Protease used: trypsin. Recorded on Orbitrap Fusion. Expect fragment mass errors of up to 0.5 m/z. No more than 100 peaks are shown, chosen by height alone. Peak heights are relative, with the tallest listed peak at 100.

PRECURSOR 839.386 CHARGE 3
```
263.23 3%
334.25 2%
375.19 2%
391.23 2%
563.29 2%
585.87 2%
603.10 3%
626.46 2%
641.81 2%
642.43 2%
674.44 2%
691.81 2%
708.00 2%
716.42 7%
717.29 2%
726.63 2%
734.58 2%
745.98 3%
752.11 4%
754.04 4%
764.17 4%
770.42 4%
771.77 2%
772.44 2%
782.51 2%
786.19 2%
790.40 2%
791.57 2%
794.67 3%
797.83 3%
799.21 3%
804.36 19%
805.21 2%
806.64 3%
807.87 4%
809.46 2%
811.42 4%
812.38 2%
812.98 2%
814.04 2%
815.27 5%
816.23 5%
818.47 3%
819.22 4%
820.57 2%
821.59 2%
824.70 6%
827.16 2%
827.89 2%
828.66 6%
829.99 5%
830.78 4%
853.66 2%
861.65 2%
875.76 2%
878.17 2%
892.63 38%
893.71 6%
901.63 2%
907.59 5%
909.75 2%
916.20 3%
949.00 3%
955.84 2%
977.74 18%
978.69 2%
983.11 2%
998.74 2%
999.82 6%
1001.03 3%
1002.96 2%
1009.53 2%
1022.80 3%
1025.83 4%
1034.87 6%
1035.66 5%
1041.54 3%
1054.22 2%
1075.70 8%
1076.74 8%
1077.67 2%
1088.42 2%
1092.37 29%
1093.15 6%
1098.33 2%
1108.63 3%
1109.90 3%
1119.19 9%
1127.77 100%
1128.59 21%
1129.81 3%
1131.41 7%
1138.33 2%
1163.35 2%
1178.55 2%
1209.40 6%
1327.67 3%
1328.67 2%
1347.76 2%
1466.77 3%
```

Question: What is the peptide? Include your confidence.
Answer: VYANDGIVSAEDIKDDGFTDSER
Estimated probability: 0.99

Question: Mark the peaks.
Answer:
- 263.23: b2
- 334.25: b3
- 563.29: b5
- 641.81: y11 2+
- 804.36: a8
- 811.42: y7
- 812.38: y7 isotope
- 892.63: y16 2+
- 949.00: y17 2+
- 977.74: y18 2+
- 1041.54: y9
- 1092.37: y20 2+
- 1127.77: y21 2+